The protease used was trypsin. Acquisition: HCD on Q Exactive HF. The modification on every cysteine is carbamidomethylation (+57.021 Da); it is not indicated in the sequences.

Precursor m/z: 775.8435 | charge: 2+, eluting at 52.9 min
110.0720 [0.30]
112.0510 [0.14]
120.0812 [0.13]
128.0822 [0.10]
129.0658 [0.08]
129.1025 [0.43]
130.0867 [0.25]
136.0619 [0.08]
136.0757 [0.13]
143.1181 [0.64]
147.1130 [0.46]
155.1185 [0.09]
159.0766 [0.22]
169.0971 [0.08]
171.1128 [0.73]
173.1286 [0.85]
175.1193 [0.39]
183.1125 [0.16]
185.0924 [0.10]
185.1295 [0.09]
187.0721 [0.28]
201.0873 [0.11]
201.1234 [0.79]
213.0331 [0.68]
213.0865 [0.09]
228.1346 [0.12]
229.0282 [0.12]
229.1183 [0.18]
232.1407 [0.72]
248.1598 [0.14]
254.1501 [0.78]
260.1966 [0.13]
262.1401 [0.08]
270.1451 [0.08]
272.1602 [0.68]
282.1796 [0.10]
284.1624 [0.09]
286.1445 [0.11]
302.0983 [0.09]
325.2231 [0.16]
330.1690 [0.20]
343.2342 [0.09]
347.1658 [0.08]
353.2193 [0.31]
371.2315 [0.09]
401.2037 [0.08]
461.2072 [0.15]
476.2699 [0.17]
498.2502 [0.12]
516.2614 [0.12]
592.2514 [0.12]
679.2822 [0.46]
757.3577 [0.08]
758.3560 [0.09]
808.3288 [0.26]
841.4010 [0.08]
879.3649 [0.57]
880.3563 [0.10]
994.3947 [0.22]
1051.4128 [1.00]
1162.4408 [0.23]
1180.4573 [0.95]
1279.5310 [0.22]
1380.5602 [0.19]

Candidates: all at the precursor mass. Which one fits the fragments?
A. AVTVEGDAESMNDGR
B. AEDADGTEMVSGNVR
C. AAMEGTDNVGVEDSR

Choice A, AVTVEGDAESMNDGR.

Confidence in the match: 99%
Peak annotations: a2 at 143.1181, int EG-CO at 159.0766, b2 at 171.1128, int VT-CO at 173.1286, y1 at 175.1193, int VT-H2O at 183.1125, int EG at 187.0721, int AE at 201.0873, int VT at 201.1234, int VE at 229.1183, y2 at 232.1407, b3-H2O at 254.1501, b3 at 272.1602, int EGD at 302.0983, int TVE at 330.1690, a4 at 343.2342, y3 at 347.1658, b4-H2O at 353.2193, b4 at 371.2315, y4 at 461.2072, y5 at 592.2514, y6 at 679.2822, y7 at 808.3288, y8 at 879.3649, y9 at 994.3947, y10 at 1051.4128, y11-H2O at 1162.4408, y11 at 1180.4573, y12 at 1279.5310, y13 at 1380.5602